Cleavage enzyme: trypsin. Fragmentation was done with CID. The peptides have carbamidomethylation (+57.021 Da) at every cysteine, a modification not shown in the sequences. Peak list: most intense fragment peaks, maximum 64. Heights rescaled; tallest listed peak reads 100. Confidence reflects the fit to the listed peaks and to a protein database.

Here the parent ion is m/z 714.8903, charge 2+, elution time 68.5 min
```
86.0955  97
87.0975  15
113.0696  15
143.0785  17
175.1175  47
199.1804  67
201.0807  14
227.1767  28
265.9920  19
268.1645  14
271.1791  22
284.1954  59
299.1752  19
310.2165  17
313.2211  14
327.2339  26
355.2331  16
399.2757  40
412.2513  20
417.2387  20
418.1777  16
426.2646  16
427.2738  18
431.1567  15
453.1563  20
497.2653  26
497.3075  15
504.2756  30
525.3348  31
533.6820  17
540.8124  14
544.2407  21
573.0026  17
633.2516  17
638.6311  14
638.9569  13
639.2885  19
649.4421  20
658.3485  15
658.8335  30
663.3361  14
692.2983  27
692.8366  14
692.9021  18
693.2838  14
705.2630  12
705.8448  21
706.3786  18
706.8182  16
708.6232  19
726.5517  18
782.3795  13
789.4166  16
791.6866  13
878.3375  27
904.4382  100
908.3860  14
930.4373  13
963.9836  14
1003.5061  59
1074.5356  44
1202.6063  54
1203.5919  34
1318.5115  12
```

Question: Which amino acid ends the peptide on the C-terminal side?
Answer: Arginine, written R.

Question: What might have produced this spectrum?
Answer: {"LLGAAVDGDLSLER": "high, 99%"}

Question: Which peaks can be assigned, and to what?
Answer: immonium L/I (86.0955) | immonium L/I isotope (87.0975) | y1 (175.1175) | a2 (199.1804) | b2 (227.1767) | b3 (284.1954) | b4 (355.2331) | y3 (417.2387) | b5 (426.2646) | y4 (504.2756) | b6 (525.3348) | y13++ (658.3485) | precursor-NH3++ (706.3786) | y7 (789.4166) | y8 (904.4382) | y9 (1003.5061) | y10 (1074.5356) | y12 (1202.6063)

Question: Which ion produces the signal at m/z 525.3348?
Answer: The ion b6 accounts for m/z 525.3348: the first 6 residues (LLGAAV), charge 1+.

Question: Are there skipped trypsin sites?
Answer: None.

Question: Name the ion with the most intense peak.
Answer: The peak at m/z 904.4382 is assigned to y8, which represents the last 8 residues (DGDLSLER), charge 1+.

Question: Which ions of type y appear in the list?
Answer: y1, y3, y4, y7, y8, y9, y10, y12 and y13.